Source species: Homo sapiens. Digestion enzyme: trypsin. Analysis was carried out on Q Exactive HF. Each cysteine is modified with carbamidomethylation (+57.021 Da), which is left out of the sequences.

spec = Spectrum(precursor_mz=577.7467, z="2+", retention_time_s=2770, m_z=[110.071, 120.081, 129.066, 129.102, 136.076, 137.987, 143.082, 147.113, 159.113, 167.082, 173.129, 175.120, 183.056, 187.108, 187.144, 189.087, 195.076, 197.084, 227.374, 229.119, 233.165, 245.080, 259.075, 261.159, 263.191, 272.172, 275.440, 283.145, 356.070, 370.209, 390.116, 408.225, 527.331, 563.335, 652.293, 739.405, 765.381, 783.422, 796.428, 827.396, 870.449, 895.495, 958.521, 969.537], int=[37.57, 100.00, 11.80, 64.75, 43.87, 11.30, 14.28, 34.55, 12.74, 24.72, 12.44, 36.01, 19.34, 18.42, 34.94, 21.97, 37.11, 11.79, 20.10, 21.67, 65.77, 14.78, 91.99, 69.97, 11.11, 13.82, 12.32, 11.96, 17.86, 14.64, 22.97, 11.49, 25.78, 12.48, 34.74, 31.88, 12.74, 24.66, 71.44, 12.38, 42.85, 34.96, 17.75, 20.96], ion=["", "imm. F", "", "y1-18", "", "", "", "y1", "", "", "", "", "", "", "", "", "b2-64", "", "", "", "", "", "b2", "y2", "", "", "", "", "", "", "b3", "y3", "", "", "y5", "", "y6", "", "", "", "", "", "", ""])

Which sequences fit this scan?
1) (pyro)-QM(ox)MIDEFNK: good, 90%
2) (pyro)-QMM(ox)IDEFNK: speculative, 10%
The site of the modification is ambiguous.

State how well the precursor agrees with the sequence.
Calculated m/z: 577.7465; error: +0.4 ppm.

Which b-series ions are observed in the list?
b2 and b3.

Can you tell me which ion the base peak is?
The peak at m/z 120.081 is imm. F: the immonium ion of phenylalanine.